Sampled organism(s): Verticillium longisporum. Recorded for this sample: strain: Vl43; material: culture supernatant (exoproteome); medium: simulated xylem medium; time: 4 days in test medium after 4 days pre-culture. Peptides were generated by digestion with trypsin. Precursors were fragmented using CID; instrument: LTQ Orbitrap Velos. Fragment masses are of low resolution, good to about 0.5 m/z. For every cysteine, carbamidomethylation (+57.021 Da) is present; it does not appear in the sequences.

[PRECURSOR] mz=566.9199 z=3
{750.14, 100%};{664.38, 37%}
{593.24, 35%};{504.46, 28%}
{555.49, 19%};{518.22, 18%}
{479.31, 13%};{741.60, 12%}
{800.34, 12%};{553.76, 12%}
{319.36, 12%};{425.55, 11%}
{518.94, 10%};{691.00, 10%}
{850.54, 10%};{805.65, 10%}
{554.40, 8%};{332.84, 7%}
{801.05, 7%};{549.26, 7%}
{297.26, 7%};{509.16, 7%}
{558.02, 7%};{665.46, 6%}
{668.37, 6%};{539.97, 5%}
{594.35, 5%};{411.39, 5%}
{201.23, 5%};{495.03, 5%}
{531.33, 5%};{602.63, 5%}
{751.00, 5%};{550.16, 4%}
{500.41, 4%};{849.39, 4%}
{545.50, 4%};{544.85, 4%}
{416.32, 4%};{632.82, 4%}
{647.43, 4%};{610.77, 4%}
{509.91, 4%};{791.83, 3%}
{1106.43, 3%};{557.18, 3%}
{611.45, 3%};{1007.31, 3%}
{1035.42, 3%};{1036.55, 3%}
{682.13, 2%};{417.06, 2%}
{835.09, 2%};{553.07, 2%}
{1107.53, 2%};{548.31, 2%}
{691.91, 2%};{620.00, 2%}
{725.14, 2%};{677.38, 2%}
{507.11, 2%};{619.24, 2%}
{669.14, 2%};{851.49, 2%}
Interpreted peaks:
mz,ion
319.36,y3 +GSR
479.31,y4 +C
593.24,y5 +N
297.26,y5^2+
664.38,y6 +A
850.54,y7 +W
632.82,y10^2+ +HNY
750.14,y12^2+ +YA
800.34,y13^2+ +T
201.23,b2 +VT
849.39,b7
425.55,b7^2+
1035.42,b8 +W
518.22,b8^2+
553.76,b9^2+ +A
691.00,b11^2+ +NC
647.43,y6-NH3
555.49,y9-H2O^2+
594.35,y5 M+1
665.46,y6 M+1
851.49,y7 M+1
ID: VTYAHNYWANCGSR
Confidence: 99%
Lower-ranked matches: nothing close
Formula: C74H103N23O22S
Share of listed intensity explained: 61%
Bond coverage: 8 of 13
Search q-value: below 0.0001
Order not shown by the fragments: Y3-A4, H5-Y7, G12-R14